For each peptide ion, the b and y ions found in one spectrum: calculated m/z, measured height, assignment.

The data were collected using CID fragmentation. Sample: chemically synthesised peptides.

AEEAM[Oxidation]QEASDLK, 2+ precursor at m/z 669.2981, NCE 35
201.087 <22> "b2" / 260.197 <47> "y2" / 330.130 <35> "b3" / 375.224 <31> "y3" / 395.701 <1> "y7++" /
401.167 <21> "b4" / 462.256 <100> "y4" / 469.218 <11> "y8++" / 504.737 <7> "y9++" / 533.293 <73> "y5" /
548.202 <29> "b5" / 569.258 <71> "y10++" / 633.780 <6> "y11++" / 662.336 <45> "y6" / 676.261 <5> "b6" /
790.394 <77> "y7" / 805.303 <36> "b7" / 876.340 <49> "b8" / 937.430 <79> "y8" / 963.372 <23> "b9" /
1008.467 <96> "y9" / 1078.399 <48> "b10" / 1137.509 <57> "y10" / 1191.483 <41> "b11"

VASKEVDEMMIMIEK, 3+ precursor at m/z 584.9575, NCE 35
171.113 <3> "b2" / 258.145 <4> "b3" / 276.155 <4> "y2" / 317.186 <4> "y5++" / 365.193 <3> "b7++" /
382.706 <12> "y6++" / 389.239 <15> "y3" / 429.714 <11> "b8++" / 448.226 <23> "y7++" / 495.234 <25> "b9++" /
512.747 <8> "y8++" / 515.282 <4> "b5" / 520.280 <55> "y4" / 560.754 <37> "b10++" / 570.261 <14> "y9++" /
614.351 <4> "b6" / 617.296 <23> "b11++" / 619.795 <1> "y10++" / 633.364 <74> "y5" / 682.817 <11> "b12++" /
684.316 <1> "y11++" / 729.378 <7> "b7" / 739.359 <7> "b13++" / 748.364 <4> "y12++" / 764.404 <60> "y6" /
791.880 <100> "y13++" / 803.880 <12> "b14++" / 827.398 <29> "y14++" / 858.420 <29> "b8" / 895.445 <12> "y7" /
989.461 <26> "b9" / 1024.488 <3> "y8" / 1120.501 <8> "b10" / 1233.585 <3> "b11"

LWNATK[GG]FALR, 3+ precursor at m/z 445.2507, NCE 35
175.119 <8> "y1" / 253.658 <7> "y4++" / 288.203 <28> "y2" / 300.171 <42> "b2" / 359.240 <50> "y3" /
374.727 <60> "y5++" / 414.214 <7> "b3" / 414.722 <35> "b6++" / 425.251 <56> "y6++" / 460.769 <21> "y7++" /
485.251 <14> "b4" / 488.256 <8> "b7++" / 506.309 <100> "y4" / 517.791 <99> "y8++" / 523.775 <5> "b8++" /
580.317 <2> "b9++" / 586.298 <14> "b5" / 610.830 <56> "y9++" / 748.446 <5> "y5" / 828.436 <4> "b6" /
849.494 <4> "y6"

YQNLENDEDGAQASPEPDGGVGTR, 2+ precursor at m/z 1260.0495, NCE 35
432.257 <1> "y4" / 519.256 <2> "b4" / 546.299 <26> "y6" / 648.299 <3> "b5" / 758.379 <45> "y8" /
762.342 <2> "b6" / 877.369 <4> "b7" / 887.422 <3> "y9" / 984.474 <100> "y10" / 1006.411 <2> "b8" /
1057.467 <2> "y21++" / 1071.506 <76> "y11" / 1114.489 <8> "y22++" / 1121.438 <12> "b9" / 1142.544 <33> "y12" /
1178.460 <3> "b10" / 1249.497 <2> "b11" / 1270.602 <10> "y13" / 1341.639 <5> "y14" / 1377.555 <10> "b12" /
1398.661 <22> "y15" / 1448.592 <19> "b13" / 1513.688 <8> "y16" / 1535.625 <22> "b14" / 1642.730 <6> "y17" /
1757.757 <6> "y18" / 1761.720 <14> "b16" / 1871.800 <6> "y19" / 1973.800 <5> "b18"

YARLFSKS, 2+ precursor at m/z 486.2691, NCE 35
234.145 <6> "y2" / 235.108 <5> "b2" / 321.177 <6> "y3" / 369.700 <3> "b6++" / 391.209 <9> "b3" /
404.737 <3> "y7++" / 433.748 <96> "b7++" / 468.245 <38> "y4" / 504.293 <10> "b4" / 581.329 <3> "y5" /
651.361 <62> "b5" / 737.430 <4> "y6" / 738.393 <100> "b6" / 808.468 <2> "y7" / 866.488 <7> "b7"

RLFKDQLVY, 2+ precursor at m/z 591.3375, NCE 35
182.081 <2> "y1" / 270.192 <9> "b2" / 281.150 <8> "y2" / 330.695 <9> "b5++" / 394.234 <4> "y3" /
417.261 <43> "b3" / 451.266 <14> "b7++" / 456.745 <6> "y7++" / 500.801 <100> "b8++" / 522.292 <3> "y4" /
545.356 <22> "b4" / 660.383 <27> "b5" / 788.441 <11> "b6" / 901.525 <15> "b7" / 912.483 <1> "y7" /
1000.594 <3> "b8"

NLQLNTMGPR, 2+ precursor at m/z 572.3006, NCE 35
175.119 <1> "y1" / 228.134 <19> "b2" / 272.172 <10> "y2" / 329.193 <45> "y3" / 338.166 <3> "y6++" /
356.193 <39> "b3" / 458.737 <100> "y8++" / 460.234 <17> "y4" / 469.277 <27> "b4" / 515.279 <17> "y9++" /
561.281 <21> "y5" / 583.320 <5> "b5" / 675.324 <61> "y6" / 684.367 <9> "b6" / 788.408 <94> "y7" /
815.408 <16> "b7" / 872.429 <5> "b8" / 916.467 <100> "y8"

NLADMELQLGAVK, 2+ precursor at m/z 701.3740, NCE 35
228.134 <19> "b2" / 246.181 <7> "y2" / 299.171 <13> "b3" / 317.218 <17> "y3" / 374.240 <30> "y4" /
414.198 <12> "b4" / 487.324 <35> "y5" / 545.239 <11> "b5" / 587.810 <5> "y11++" / 615.382 <40> "y6" /
644.352 <6> "y12++" / 674.281 <23> "b6" / 728.466 <44> "y7" / 787.365 <18> "b7" / 857.509 <45> "y8" /
915.424 <20> "b8" / 988.550 <35> "y9" / 1028.508 <29> "b9" / 1085.530 <27> "b10" / 1103.577 <81> "y10" /
1156.567 <20> "b11" / 1174.614 <100> "y11" / 1255.635 <31> "b12"

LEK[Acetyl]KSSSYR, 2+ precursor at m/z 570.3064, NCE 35
175.119 <2> "y1" / 243.134 <4> "b2" / 300.143 <3> "y5++" / 338.182 <2> "y2" / 413.239 <24> "b3" /
425.214 <3> "y3" / 449.243 <100> "y7++" / 483.251 <1> "b8++" / 512.246 <12> "y4" / 513.764 <19> "y8++" /
541.334 <6> "b4" / 599.278 <48> "y5" / 628.366 <3> "b5" / 715.398 <2> "b6" / 727.373 <31> "y6" /
897.479 <13> "y7" / 965.494 <3> "b8" / 1026.521 <2> "y8"